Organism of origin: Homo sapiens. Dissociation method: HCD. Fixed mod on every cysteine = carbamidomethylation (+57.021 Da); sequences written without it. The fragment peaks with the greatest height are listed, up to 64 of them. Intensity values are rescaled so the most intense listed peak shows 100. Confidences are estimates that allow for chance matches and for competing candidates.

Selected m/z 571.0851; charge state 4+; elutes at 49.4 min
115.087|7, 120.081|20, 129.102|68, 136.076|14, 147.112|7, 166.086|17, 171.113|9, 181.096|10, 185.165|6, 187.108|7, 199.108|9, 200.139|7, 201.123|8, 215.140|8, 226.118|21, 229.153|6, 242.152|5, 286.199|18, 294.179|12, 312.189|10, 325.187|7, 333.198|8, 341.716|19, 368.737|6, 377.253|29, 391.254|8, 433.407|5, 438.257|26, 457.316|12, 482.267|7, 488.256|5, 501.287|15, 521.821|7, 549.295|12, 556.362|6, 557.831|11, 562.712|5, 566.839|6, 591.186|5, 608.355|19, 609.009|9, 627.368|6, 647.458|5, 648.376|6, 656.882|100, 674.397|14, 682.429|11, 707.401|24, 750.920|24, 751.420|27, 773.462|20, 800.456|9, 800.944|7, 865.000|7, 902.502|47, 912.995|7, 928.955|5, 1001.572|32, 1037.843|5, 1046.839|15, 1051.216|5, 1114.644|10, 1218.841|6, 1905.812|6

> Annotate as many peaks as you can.
y1-H2O = 129.10, y1 = 147.11, b3-NH3^2 = 171.11, internal-TP-H2O = 181.10, y2-NH3 = 187.11, internal-TP = 199.11, internal-TL = 215.14, internal-PQ = 226.12, y5^2 = 294.18, internal-PTL = 312.19, internal-VPQ = 325.19, b6-NH3^2 = 333.20, b6^2 = 341.72, b7^2 = 391.25, y12^3 = 438.26, b4 = 457.32, y9^2 = 501.29, y10^2 = 557.83, y11^2 = 608.36, y17^3 = 609.01, y12-NH3^2 = 648.38, y12^2 = 656.88, y6 = 674.40, b6 = 682.43, y13^2 = 707.40, y14^2 = 750.92, y14^2 M+1 = 751.42, y7 = 773.46, y15^2 = 800.46, y8 = 902.50, y9 = 1001.57, y10 = 1114.64

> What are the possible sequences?
TKKVPQVSTPTLVEVSRNLGK (prob. 99%)

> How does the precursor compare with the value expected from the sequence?
The expected m/z is 571.0864, making the error -2.3 ppm.